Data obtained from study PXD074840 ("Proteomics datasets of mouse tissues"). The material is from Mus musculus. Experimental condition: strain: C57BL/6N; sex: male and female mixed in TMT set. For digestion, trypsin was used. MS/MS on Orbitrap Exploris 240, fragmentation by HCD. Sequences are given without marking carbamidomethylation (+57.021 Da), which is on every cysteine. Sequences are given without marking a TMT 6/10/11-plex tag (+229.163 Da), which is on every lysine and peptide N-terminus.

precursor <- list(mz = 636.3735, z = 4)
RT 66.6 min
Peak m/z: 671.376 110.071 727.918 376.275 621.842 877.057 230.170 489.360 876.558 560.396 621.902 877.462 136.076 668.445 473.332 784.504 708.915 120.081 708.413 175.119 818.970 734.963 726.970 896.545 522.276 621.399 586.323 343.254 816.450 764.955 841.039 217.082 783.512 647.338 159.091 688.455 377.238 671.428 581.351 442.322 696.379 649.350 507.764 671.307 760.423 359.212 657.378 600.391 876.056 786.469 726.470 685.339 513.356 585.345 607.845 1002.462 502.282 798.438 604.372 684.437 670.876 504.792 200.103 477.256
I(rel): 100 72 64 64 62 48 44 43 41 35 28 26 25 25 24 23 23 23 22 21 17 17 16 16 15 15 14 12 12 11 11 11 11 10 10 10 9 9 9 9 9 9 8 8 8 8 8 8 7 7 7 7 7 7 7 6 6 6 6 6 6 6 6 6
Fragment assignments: y1 = 376.275; y2 = 489.360; y3 = 560.396; y4 = 688.455; b4^2 = 504.792; b5^2 = 586.323; b6^2 = 621.842; b7^2 = 671.376; b8^2 = 727.918; y4-17 = 671.428; b10-18^2 = 818.970; immonium Y = 136.076; tag ion = 230.170
Assignment: YKEEYAVLISEAQAIK
Conf.: very high, 98%
Formula: C109[13C]12H195N22[15N]3O33
Monoisotopic mass: 2541.4663 Da
Cleavages seen: 9 of 15
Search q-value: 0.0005